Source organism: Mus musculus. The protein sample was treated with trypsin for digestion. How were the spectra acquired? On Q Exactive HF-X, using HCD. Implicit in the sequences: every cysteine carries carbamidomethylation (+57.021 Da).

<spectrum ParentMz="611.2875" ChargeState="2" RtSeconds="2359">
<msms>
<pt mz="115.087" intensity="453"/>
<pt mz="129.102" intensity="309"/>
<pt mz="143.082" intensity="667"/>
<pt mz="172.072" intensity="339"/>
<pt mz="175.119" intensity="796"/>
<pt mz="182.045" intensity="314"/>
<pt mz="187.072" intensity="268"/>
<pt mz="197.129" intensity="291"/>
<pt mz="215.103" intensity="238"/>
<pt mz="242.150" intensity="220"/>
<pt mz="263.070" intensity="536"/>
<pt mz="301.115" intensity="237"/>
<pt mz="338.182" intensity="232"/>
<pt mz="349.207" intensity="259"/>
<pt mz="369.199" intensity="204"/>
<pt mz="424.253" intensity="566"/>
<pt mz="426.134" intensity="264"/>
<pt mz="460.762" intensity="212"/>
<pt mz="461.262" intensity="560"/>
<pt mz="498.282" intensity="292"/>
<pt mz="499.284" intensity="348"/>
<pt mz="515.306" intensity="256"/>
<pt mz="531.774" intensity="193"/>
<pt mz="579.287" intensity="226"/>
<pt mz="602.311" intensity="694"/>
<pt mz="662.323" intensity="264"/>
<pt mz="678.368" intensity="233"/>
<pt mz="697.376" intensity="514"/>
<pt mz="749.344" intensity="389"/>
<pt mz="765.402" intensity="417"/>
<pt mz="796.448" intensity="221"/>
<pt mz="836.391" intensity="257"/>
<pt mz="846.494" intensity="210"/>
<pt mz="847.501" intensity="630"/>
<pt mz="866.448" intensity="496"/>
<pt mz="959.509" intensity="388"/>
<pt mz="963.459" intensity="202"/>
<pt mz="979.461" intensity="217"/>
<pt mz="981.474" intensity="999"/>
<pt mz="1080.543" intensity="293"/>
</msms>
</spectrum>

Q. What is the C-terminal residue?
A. The residue is arginine (R).

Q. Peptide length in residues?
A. The peptide has 10 residues.

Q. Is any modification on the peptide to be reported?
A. Yes - oxidation on M2.

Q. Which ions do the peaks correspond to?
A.
175.119,y1+
263.070,b2+
369.199,y3+
426.134,b3+
579.287,precursor-CH4SO++
697.376,y6+
796.448,y7+
959.509,y8+

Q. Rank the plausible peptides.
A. DM(ox)YVNTIGHR, probability 0.99

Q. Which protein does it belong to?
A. Enoyl-CoA delta isomerase 1, mitochondrial (Eci1, P42125), residues 178 to 187.

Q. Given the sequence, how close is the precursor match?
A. That is an error of -0.3 ppm, since the calculated m/z is 611.2877.

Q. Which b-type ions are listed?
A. b2 and b3.